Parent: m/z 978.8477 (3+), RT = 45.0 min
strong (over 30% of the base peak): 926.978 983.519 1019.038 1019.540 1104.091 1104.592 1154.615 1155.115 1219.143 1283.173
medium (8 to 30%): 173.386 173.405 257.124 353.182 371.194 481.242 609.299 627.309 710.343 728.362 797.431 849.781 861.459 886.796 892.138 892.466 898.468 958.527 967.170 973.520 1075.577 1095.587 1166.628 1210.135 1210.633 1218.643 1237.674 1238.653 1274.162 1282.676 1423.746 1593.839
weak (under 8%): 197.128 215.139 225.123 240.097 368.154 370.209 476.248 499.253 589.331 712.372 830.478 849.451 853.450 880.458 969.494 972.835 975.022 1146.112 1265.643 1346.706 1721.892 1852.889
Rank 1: ELQQQTGLAIMQGIWAAHQQILATER - near certain
Monoisotopic mass: 2933.5182 Da; Intensity explained: 87%; Cleavages seen: 20 of 25; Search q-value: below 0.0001; Source protein: Transaldolase (tal, A0A0D8FYC5); Organism: Ferrimicrobium acidiphilum; Precursor neutral mass: 2933.521 Da; Stretches of unproven order: E1-L2, G13-I14, Q20-I21, T24-R26
Ions assigned: 1155.115: y21++ isotope, 1104.592: y20++ isotope, 1019.540: y18++ isotope, 1154.615: y21++, 1019.038: y18++, 1104.091: y20++, 1219.143: y22++ isotope, 926.978: y16++, 1283.173: y23++ isotope, 983.519: y17++, 1210.633: y22-NH3++ isotope, 1218.643: y22++, 353.182: b3-H2O, 1210.135: y22-NH3++, 1423.746: y12, 1095.587: y9, 1274.162: y23-NH3++, 1282.676: y23++, 257.124: internal QQ, 1075.577: y19++, 710.343: b6-H2O, 797.431: y14++, 861.459: y15++, 1166.628: y10, 371.194: b3, 958.527: y8, 1593.839: y14, 1237.674: y11, 728.362: b6, 481.242: b4-H2O, 898.468: b8, 627.309: b5, 609.299: b5-H2O, 215.139: a2, 712.372: y12++, 969.494: b9, 499.253: b4, 225.123: b2-H2O, 476.248: y4, 830.478: y7, 589.331: y5, 1265.643: b23++, 880.458: b8-H2O, 1346.706: y24++, 1146.112: y21-NH3++, 1721.892: y15, 370.209: internal LQQ, 972.835: parent-H2O+++, 975.022: y17-NH3++

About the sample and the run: Species sampled: Ferrimicrobium acidiphilum DSM 19497. Conditions of this sample: run type: fraction series; strain: DSM 19497; material: cells; fraction: basic reverse phase fraction 06. The peptides come from proteins digested with trypsin. Spectra from Orbitrap Fusion, fragmentation method HCD.